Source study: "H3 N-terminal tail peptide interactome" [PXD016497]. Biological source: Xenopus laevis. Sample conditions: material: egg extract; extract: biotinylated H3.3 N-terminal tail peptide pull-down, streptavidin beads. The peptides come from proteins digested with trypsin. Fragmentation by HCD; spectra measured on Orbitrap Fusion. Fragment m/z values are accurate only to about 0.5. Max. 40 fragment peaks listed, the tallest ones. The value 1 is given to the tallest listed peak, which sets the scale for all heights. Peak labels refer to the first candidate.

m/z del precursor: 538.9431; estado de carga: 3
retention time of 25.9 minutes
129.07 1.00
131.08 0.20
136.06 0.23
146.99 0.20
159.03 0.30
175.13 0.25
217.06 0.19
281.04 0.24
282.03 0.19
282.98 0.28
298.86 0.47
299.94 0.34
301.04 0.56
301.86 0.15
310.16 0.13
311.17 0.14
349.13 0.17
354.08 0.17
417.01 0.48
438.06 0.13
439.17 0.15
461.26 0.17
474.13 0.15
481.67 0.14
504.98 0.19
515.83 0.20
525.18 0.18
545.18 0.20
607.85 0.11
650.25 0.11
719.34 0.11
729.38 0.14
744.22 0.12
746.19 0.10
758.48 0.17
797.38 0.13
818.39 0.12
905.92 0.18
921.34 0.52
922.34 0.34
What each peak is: 175.13 (y1+), 349.13 (y3+), 650.25 (y6+), 921.34 (y9+), 461.26 (y9++), 525.18 (y10++), 159.03 (b2+), 545.18 (y5-H2O+), 131.08 (a2+), 136.06 (imm(Y)), 922.34 (y9+ isotope)
Interpretation: SAMLYKPSSSTLSSR - 0.99
Modifications: none; Precursor mass error: -0.5 ppm; Protein: G-patch domain-containing protein (gpatch1.L, A0A974D322); Protein positions: 548-562; Species: Xenopus laevis